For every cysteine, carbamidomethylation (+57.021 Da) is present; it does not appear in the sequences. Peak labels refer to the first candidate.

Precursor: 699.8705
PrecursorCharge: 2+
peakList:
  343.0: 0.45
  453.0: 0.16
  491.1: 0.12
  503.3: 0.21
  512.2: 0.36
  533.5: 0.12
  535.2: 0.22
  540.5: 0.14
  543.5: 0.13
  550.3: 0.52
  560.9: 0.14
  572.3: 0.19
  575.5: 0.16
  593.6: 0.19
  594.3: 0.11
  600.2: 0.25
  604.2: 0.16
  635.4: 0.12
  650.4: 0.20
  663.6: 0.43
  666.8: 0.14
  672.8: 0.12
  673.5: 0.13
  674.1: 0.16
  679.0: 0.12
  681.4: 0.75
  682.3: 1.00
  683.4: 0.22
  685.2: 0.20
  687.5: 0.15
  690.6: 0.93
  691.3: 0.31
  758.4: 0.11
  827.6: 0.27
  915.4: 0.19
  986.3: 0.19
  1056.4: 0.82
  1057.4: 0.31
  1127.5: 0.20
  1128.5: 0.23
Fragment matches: 343.0 (y3) | 550.3 (y10²⁺) | 572.3 (y5) | 682.3 (b7-NH3 or y6-H2O) | 690.6 (precursor-H2O²⁺) | 915.4 (y8) | 1056.4 (b10) | 1057.4 (b10 iso1) | 1127.5 (b11)
What it could be:
- AEVLASQQTQAPR - 0.99
Elemental formula: C58H99N19O21 | Calculated mass: 1397.7263 Da | Explained intensity: 42% | Protein: HECT-type E3 ubiquitin transferase (KP509_29G011900, A0A8T2R5R0) | Taxon: Ceratopteris richardii | Neutral mass: 1397.726 Da | Residues whose order the peaks leave open: A1-V3, L4-A5, S6-Q8, T9-Q10, P12-R13

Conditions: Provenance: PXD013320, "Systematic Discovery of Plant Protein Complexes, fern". The origin of the sample is Ceratopteris richardii. Cleavage enzyme: trypsin. Instrument used: Orbitrap Fusion. Fragments were measured at unit resolution, so match them within 0.5 m/z.